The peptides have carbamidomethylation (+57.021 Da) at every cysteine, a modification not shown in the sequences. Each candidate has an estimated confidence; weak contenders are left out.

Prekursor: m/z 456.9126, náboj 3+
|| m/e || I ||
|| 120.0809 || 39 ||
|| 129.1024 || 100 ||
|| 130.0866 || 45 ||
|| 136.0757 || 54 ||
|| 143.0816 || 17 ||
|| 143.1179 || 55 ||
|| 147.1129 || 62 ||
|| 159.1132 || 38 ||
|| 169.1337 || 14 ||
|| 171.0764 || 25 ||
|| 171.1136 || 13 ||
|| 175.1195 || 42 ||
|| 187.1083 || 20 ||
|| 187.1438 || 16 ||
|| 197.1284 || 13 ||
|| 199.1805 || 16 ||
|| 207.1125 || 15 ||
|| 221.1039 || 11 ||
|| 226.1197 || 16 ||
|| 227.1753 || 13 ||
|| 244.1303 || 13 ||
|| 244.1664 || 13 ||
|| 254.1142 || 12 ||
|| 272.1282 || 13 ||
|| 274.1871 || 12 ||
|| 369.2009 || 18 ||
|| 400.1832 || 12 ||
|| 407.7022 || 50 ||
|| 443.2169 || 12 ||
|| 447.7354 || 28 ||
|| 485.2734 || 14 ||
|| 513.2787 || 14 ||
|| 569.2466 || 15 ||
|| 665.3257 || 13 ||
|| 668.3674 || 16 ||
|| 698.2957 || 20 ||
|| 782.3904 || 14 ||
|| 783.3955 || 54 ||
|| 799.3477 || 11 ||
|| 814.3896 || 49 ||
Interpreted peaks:
175.1195 y1+ +R
814.3896 y8+
443.2169 y9++ +A
187.1083 b2+ +SV
159.1132 a2+
Plausible peptides: {"SVLLAAGSTDAHAR": "55%", "DKLLAYGTNM[Oxidation]VK": "15%"}
Measured neutral mass: 1367.716 Da

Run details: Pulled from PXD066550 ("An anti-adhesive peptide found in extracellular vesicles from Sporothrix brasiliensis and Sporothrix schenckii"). The sample derives from Sporothrix sp. EVs lyophilized, bead-lysed in 8 M urea, reduced (DTT), alkylated (iodoacetamide), trypsin-digested, stage-tip desalted; nanoLC C18 90-min gradient on Orbitrap Exploris 480, DDA with HCD. Enzymatic digestion was performed using trypsin. Instrument: Orbitrap Exploris 480, HCD.